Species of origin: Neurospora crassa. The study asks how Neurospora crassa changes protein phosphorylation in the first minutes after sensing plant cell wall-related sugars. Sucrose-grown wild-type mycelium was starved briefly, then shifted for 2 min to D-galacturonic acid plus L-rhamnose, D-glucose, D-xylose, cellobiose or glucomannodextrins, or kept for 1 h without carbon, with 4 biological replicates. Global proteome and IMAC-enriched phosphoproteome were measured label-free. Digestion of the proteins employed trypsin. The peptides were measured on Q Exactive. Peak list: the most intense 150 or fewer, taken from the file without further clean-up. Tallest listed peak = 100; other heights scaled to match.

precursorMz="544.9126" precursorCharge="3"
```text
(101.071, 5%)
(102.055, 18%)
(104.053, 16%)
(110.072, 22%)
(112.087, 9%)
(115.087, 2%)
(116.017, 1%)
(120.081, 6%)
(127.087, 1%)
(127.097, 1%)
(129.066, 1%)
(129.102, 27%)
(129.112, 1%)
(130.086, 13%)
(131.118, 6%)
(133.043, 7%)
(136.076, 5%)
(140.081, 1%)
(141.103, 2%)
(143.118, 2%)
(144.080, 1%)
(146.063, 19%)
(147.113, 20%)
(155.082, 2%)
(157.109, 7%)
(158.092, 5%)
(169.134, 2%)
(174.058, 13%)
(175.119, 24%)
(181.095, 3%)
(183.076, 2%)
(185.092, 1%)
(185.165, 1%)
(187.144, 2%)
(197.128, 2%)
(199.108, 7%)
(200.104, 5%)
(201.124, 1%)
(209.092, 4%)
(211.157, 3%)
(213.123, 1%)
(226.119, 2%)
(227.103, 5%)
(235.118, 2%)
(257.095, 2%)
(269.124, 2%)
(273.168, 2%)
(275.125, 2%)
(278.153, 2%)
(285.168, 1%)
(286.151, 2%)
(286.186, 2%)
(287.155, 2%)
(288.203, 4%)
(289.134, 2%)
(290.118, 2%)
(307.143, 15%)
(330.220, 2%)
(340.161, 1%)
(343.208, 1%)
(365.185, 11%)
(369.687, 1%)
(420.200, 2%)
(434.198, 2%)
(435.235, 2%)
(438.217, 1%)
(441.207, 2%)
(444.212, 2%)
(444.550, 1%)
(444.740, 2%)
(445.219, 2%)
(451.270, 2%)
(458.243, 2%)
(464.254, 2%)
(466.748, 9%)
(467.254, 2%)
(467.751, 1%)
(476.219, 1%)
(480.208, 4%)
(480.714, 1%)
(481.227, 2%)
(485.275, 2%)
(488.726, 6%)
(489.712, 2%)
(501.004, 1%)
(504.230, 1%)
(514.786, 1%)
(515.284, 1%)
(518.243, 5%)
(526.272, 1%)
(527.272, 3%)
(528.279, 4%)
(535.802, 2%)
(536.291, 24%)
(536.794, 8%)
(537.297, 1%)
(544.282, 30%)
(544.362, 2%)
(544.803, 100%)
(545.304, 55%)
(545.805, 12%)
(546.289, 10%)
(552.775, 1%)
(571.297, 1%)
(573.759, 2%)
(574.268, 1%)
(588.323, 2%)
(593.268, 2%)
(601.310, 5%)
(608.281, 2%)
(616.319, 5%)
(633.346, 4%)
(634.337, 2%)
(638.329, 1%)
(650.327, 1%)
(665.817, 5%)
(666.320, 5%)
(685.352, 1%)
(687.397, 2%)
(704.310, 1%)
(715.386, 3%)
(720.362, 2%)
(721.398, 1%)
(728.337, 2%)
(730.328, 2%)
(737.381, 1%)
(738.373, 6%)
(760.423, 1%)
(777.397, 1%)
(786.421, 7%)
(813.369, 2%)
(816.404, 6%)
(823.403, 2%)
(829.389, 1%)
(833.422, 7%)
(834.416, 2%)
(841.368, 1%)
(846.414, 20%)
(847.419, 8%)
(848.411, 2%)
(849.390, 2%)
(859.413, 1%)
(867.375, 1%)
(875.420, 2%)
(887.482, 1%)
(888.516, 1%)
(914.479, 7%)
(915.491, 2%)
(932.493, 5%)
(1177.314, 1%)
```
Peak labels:
129.10 y1-H2O
110.07 H immonium
147.11 y1
146.06 a1
102.06 E immonium
104.05 M immonium
130.09 y1-NH3
174.06 b1
365.19 y3
738.37 y6
666.32 y11²⁺+i
665.82 y11²⁺
601.31 y5
101.07 Q immonium
875.42 y7
444.21 y11³⁺
608.28 y10-H2O²⁺
720.36 y6-H2O
730.33 y12²⁺
593.27 internal-PETQH
464.25 y4
278.15 y2
444.55 y11³⁺+i
552.78 y9²⁺
369.69 y6²⁺
438.22 y7²⁺
504.23 internal-TQHH
Likeliest peptide: [Acetyl]-MEPETQHHHVSMK (99%)
Formula: C68H105N21O22S2; Monoisotopic mass: 1631.7184 Da; Precursor error: -1.5 ppm; Explained intensity: 26%; Bond coverage: 10 of 12; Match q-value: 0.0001; Protein: Glutamate 5-kinase (pro-4, Q7RYM2); Protein's organism: Neurospora crassa; Order not shown by the fragments: P3-E4, T5-Q6